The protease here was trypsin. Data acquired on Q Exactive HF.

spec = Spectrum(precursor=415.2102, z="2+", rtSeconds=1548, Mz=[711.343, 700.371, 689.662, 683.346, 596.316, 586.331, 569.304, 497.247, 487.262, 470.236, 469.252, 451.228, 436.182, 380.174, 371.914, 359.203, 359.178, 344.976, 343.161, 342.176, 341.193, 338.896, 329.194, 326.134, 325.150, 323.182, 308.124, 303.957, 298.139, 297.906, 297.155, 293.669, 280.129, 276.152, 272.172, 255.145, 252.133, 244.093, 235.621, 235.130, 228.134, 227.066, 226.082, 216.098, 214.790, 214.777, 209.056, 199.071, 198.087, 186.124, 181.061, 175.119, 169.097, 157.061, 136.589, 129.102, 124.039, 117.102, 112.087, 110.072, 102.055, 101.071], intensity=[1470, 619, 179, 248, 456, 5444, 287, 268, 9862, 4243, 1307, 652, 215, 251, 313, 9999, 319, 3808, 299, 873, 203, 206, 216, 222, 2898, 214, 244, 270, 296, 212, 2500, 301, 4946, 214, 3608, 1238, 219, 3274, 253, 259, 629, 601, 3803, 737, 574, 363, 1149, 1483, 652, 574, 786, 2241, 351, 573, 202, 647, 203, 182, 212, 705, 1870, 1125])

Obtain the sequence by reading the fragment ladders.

The precursor m/z of 415.2102 at charge 2+ translates to a neutral mass of 828.406 Da.

y ions read from the C-terminal end; the starting point is water plus a proton (19.018):
y1 175.119: +156.101 = R
y2 272.172: +97.053 = P
y3 359.203: +87.031 = S
y4 487.262: +128.059 = Q
y5 586.331: +99.069 = V
y6 700.371: +114.040 = N
Between the last y ion and the whole peptide (MH+): 129.04 = E

Here is the b series, read from the N-terminus and starting from a proton (1.007):
b2 244.093: +243.086 = a gap that fits D + Q, or E + N, or G + W (order open)
b3 343.161: +99.068 = V

Match = ENVQSPR, mass (calc.) = 828.409 Da.

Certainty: near certain
Assigned peaks: 175.119 (y1) | 272.172 (y2) | 359.203 (y3) | 487.262 (y4) | 586.331 (y5) | 293.669 (y5++) | 700.371 (y6) | 244.093 (b2) | 343.161 (b3) | 255.145 (y2-NH3) | 341.193 (y3-H2O) | 342.176 (y3-NH3) | 469.252 (y4-H2O) | 470.236 (y4-NH3) | 235.130 (y4-H2O++) | 235.621 (y4-NH3++) | 569.304 (y5-NH3) | 683.346 (y6-NH3) | 226.082 (b2-H2O) | 227.066 (b2-NH3) | 325.150 (b3-H2O) | 326.134 (b3-NH3) | 102.055 (a1) | 216.098 (a2) | 228.134 (int. VQ) | 101.071 (immonium Q) | 112.087 (immonium R-NH3)